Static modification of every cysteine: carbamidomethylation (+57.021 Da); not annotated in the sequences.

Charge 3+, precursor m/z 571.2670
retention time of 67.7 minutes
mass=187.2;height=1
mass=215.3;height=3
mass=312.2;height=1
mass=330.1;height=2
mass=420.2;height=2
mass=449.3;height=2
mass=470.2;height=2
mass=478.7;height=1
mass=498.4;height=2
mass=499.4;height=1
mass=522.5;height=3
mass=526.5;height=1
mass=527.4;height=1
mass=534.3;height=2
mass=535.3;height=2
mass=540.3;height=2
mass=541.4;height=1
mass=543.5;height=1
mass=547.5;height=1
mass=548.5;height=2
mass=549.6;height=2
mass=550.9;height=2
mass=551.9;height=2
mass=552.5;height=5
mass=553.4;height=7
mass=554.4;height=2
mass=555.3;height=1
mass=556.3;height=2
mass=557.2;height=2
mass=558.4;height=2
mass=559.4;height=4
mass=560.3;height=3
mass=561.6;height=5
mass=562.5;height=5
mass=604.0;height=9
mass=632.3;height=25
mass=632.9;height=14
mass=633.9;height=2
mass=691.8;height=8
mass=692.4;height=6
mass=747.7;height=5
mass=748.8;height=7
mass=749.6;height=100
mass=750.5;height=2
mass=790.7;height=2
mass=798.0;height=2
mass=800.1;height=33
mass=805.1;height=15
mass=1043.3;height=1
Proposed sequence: ITDLGYSCYYSHAR[Label:13C(6)]
Posterior probability: 0.50
Other candidates: none found
Interpreted peaks: 215.3 = b2 | 330.1 = b3 | 691.8 = y11++ | 749.6 = y12++ | 800.1 = y13++

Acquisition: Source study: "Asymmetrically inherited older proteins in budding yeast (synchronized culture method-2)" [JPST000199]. The sample derives from Saccharomyces cerevisiae. Experimental condition: run type: fraction series; material: mother cells; time: one synchronized cell cycle from virgin G1 cells; fraction: 16. Protein cleavage by trypsin. Data were collected on LTQ Orbitrap. Fragment tolerance: 0.5 m/z.